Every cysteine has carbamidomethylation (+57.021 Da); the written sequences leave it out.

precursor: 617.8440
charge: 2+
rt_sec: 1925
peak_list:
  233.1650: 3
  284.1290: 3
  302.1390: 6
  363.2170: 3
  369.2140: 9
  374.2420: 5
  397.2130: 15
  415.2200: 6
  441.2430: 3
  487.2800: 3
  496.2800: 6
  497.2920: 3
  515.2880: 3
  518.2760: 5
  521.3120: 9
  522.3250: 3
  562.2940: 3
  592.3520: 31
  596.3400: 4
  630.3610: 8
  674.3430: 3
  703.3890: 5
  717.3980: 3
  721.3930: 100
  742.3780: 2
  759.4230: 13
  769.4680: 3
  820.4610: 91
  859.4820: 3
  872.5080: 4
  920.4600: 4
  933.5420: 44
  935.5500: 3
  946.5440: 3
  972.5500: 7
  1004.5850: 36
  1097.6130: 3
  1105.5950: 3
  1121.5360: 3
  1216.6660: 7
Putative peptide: ETALVEAFNLK [0.99]
Modified residues: none; Error: +10.5 ppm; Backbone bonds with an ion: 7 of 10; Residues the ladder does not order: E1-T2, N9-K11
Marked peaks: 721.3930: y6 | 820.4610: y7 | 933.5420: y8 | 1004.5850: y9 | 592.3520: y5 | 397.2130: b4-H2O | 521.3120: y4 | 302.1390: b3 | 415.2200: b4 | 496.2800: b5-H2O | 374.2420: y3 | 703.3890: y6-H2O | 284.1290: b3-H2O

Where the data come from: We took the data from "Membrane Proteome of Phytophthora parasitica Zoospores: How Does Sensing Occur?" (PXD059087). The analysed material came from Phytophthora nicotianae. Sample details: material: zoospore flagella membrane fraction; time: zoospore stage; medium: V8 liquid medium, then 2% water agar for 7 days, zoospores released in water; extract: membrane-enriched (Mem-PER), SDS-PAGE gel band in-gel tryptic digest. Digestion enzyme: trypsin. The peptides were measured on timsTOF Pro.